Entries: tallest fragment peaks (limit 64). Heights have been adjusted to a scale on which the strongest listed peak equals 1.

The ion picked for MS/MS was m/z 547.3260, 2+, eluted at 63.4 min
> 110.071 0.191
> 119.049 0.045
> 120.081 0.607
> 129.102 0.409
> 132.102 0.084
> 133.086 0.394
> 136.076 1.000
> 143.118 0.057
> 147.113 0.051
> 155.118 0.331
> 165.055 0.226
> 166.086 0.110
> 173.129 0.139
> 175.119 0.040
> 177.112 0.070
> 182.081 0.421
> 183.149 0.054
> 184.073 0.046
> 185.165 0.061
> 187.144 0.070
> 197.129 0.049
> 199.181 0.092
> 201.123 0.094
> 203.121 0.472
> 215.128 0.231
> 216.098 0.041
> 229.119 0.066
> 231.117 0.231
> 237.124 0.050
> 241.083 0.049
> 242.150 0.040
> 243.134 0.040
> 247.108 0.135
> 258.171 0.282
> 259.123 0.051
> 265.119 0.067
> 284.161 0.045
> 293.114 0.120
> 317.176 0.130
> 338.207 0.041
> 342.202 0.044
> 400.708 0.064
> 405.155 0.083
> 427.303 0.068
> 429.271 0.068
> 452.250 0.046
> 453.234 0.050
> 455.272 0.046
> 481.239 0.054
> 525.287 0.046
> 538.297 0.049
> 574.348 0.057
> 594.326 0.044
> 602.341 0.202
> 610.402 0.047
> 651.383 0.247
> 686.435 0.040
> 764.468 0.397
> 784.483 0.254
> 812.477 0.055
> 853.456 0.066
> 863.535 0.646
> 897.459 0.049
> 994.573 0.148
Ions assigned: 136.076 (imm Y) | 863.535 (y7) | 203.121 (a2) | 182.081 (y1) | 764.468 (y6) | 651.383 (y5) | 231.117 (b2) | 994.573 (y8) | 538.297 (y4)
Peptide call: VMVILRTVY, 99%
Chemical formula: C51H88N12O12S | Monoisotopic mass: 1092.6365 Da | Precursor mass error: +0.8 ppm | Bonds covered: 6 of 8 | Protein match: E3 ubiquitin-protein ligase UBR3 (UBR3, Q6ZT12) | Organism: Homo sapiens | Residues whose order the peaks leave open: R6-V8

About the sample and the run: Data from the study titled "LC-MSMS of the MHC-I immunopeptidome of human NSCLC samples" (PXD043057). Origin (species): Homo sapiens. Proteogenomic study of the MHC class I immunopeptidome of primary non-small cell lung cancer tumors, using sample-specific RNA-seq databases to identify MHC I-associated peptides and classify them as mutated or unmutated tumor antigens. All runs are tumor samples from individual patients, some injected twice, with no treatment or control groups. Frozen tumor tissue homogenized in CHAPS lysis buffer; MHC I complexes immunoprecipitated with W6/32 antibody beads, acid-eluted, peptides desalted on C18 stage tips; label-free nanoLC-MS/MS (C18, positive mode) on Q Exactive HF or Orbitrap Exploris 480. The sample: material: lung tumor tissue; clinical group: non-small cell lung carcinoma; extract: MHC class I immunoprecipitation (W6/32), eluted peptides. Data were acquired on peptides that had not been treated with a protease.